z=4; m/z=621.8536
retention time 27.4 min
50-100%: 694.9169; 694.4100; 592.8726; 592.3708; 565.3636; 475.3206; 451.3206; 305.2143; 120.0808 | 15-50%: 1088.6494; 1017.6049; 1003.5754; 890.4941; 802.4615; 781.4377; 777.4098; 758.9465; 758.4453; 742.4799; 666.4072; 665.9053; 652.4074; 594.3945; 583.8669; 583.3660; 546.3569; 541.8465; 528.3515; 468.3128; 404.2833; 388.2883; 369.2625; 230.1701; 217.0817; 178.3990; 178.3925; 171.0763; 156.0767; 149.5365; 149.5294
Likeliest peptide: [+304.2071]-K[+304.2071]PTFTFGQSTSENK[+304.2071] [secure]
PTMs: a TMTpro tag on the N-terminus, a TMTpro tag on K1 and a TMTpro tag on K14 | Theoretical neutral mass: 2483.3842 Da | Precursor mass error: +0.5 ppm | Intensity explained: 53% | Bond coverage: 10 of 13 | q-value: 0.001 | Neutral mass: 2483.385 Da | Residues the ladder does not order: P2-T3, G7-Q8, S9-T10
Assigned peaks:
120.0808 → immonium F
217.0817 → internal SE
305.2143 → cleaved tag
369.2625 → b1(2+)
451.3206 → y1
468.3128 → b3(2+)
541.8465 → b4(2+)
565.3636 → y2
583.3660 → b5-H2O(2+)
592.3708 → b5(2+)
592.8726 → b5(2+) iso1
665.9053 → b6(2+)
666.4072 → b6(2+) iso1
694.4100 → y3
758.4453 → b8(2+)
781.4377 → y4

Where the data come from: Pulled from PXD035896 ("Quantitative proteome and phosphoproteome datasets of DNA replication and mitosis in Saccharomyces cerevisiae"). Sampled organism(s): Saccharomyces cerevisiae. Recorded for this sample: strain: W303; material: cells; genotype: wild type; medium: YEPD (yeast extract, peptone, glucose); method: TMT isobaric labelling. Digested with trypsin. Fragmentation = HCD.